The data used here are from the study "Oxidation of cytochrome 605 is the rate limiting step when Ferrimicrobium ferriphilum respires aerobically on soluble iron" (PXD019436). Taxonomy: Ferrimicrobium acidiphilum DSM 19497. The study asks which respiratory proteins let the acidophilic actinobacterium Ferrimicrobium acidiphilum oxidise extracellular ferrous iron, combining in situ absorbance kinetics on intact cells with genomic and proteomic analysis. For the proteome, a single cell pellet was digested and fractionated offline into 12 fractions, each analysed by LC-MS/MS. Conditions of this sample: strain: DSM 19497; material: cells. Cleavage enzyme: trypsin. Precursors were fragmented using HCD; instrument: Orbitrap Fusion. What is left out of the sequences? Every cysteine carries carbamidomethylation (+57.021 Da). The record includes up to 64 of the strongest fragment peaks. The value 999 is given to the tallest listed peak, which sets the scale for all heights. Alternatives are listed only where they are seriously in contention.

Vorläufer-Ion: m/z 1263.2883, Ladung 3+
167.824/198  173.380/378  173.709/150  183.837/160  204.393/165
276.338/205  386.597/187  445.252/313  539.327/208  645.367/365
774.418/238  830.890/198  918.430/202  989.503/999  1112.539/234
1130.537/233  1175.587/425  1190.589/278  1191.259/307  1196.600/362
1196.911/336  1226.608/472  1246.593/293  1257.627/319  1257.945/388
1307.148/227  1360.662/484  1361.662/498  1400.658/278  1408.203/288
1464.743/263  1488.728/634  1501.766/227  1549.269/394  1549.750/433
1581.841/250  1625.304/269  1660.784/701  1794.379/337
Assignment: ISPAVASWCGPKPITLGYLDGN(deam)GANAWSQESLAQAR with an M+1 precursor (prob. 0.90)
PTMs: deamidation on N22 | Chemical formula: C167H256N46O53S | Explained intensity: 46% | Cleavages seen: 12 of 35 | Organism: Ferrimicrobium acidiphilum | Precursor neutral mass: 3786.843 Da (M+1 peak) | Stretches of unproven order: I1-A6, S7-C9, G10-I14, T15-D20, G21-N22, G23-A24, S28-Q29, S31-L32, A33-R36
Assignments: 989.503 y9, 1660.784 y16, 1488.728 y14, 1361.662 y12 iso1, 1360.662 y12, 1175.587 y10, 645.367 y6, 445.252 y4, 1246.593 y11, 1408.203 y27 2+, 1464.743 b14, 774.418 y7, 539.327 b6, 830.890 y16 2+